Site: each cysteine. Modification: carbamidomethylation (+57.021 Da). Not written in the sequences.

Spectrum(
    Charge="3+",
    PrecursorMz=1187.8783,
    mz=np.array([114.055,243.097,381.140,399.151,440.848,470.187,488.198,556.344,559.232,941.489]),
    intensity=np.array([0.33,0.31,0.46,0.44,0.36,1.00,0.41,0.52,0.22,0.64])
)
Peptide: (+42.01)-AESSAATQSPSVSSSSSGAEPSTLGGGGGSPGACPALGAK (0.60)
Neutral mass: 3560.613 Da
Fragment ions:
556.344	y6
941.489	y10
114.055	b1
243.097	b2
488.198	b5
559.232	b6
399.151	b4-H2O
470.187	b5-H2O

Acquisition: The biological source of the sample is Rattus norvegicus. The sample: method: nanoLC-MS/MS, data-dependent acquisition, label-free. Proteins were proteolysed with trypsin.